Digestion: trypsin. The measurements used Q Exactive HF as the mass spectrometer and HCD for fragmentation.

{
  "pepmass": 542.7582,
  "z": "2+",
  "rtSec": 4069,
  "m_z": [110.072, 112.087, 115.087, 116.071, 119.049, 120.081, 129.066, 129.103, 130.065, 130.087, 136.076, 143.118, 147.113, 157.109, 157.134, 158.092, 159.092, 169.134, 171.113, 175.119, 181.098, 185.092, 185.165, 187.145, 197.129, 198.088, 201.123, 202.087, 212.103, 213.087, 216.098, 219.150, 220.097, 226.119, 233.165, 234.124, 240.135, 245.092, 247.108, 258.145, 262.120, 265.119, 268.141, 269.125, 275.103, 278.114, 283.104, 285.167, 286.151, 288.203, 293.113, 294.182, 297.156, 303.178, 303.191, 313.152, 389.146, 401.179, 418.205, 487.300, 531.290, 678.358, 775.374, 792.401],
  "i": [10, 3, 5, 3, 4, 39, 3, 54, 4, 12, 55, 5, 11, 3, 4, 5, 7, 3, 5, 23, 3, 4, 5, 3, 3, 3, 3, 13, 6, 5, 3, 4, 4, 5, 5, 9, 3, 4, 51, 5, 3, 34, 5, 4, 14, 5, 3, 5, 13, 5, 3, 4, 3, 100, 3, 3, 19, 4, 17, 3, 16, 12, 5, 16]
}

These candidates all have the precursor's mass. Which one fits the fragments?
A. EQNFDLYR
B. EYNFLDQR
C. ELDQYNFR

Select B (EYNFLDQR). Matched ions (b and y): 1 for A, 7 for B and 1 for C.

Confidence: 0.99
Peak assignments: imm(R-17) = 112.09, imm(F) = 120.08, imm(Y) = 136.08, y1-18 = 157.11, y1-17 = 158.09, y1 = 175.12, int NF-28 = 234.12, int NF = 262.12, a2 = 265.12, b2-18 = 275.10, int YN = 278.11, y2-18 = 285.17, y2-17 = 286.15, b2 = 293.11, y2 = 303.18, b3-18 = 389.15, y3-17 = 401.18, y3 = 418.21, y4 = 531.29, y5 = 678.36, y6-17 = 775.37, y6 = 792.40